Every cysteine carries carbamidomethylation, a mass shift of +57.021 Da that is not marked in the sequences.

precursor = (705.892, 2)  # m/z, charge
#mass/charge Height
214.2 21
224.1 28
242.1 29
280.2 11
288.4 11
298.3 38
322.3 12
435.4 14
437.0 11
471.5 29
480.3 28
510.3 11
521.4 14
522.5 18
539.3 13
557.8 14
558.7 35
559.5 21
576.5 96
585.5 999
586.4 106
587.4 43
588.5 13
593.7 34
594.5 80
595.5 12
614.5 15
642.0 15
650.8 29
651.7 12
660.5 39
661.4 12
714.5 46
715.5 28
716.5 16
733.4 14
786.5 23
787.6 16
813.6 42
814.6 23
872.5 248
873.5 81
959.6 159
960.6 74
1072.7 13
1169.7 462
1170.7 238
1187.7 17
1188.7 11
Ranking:
- QIPLSPDQMILR, 0.99
Modifications: none; Formula: C62H107N17O18S; Calculated mass: 1409.7701 Da; Explained intensity: 76%; Cleavages seen: 4 of 11; Organism: Saccharomyces cerevisiae; Measured neutral mass: 1409.769 Da
Labelled peaks:
m/z 214.2: a2
m/z 224.1: b2-H2O
m/z 242.1: b2
m/z 322.3: b3-NH3
m/z 471.5: y8-H2O 2+
m/z 480.3: y8 2+
m/z 576.5: y10-H2O 2+
m/z 585.5: y10 2+
m/z 660.5: y5
m/z 661.4: y5 isotope
m/z 872.5: y7
m/z 873.5: y7 isotope
m/z 959.6: y8
m/z 960.6: y8 isotope
m/z 1169.7: y10
m/z 1170.7: y10 isotope

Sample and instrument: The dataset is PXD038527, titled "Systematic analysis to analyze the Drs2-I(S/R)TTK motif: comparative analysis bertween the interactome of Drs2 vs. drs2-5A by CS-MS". The sample material stems from Saccharomyces cerevisiae. Conditions of this sample: material: cells; treatment: DSSO crosslinking 2.5 mM; extract: GFP-Trap pull-down. Digestion enzyme: trypsin. For these measurements the instrument was LTQ Orbitrap Velos and fragmentation was done by CID. Expect fragment mass errors of up to 0.5 m/z.